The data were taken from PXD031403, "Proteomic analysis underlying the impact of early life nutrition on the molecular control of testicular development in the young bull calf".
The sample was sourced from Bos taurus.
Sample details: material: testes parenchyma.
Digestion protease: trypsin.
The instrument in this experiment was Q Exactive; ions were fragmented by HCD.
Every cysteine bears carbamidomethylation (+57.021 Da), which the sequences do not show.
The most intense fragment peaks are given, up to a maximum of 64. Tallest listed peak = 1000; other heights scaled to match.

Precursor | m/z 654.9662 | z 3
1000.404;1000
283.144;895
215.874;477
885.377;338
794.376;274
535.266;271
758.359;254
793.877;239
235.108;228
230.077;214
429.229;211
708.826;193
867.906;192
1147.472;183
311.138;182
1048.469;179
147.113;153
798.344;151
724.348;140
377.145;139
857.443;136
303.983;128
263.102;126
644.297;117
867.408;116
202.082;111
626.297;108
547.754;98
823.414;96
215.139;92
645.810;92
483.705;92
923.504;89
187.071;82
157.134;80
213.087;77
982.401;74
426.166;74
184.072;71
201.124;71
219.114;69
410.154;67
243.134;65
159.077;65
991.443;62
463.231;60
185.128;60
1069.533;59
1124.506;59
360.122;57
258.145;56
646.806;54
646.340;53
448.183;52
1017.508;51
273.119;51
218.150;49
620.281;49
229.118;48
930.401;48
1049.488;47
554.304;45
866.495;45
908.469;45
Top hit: NDFAVESYENREAYQK
Reliability: fairly high, 90%
Mods: none | Elemental formula: C85H123N23O31 | Calculated monoisotopic mass: 1961.8755 Da | Error: +0.6 ppm | Intensity explained: 24% | Backbone bonds with an ion: 7 of 15 | Precursor neutral mass: 1961.877 Da | Residues whose order the peaks leave open: N1-D2, S7-E9, N10-Q15
Peaks accounted for: y1+ at 147.11, a2+ at 202.08, b2+ at 230.08, y2-NH3+ at 258.15, b3-NH3+ at 360.12, b3+ at 377.15, b4+ at 448.18, y10++ at 644.30, y11++ at 708.83, y12++ at 758.36, y13++ at 793.88, y13++ isotope at 794.38, y14++ at 867.41, y14++ isotope at 867.91, y7+ at 908.47
Likely interfering peptide: YFDSGDYNMAK/2 at m/z 655.77, with y2+ at 218.15, b2+ at 311.14, b3+ at 426.17, y4+ at 463.23, y5+ at 626.30, y7+ at 798.34, y8+ at 885.38, y9+ at 1000.40, y10+ at 1147.47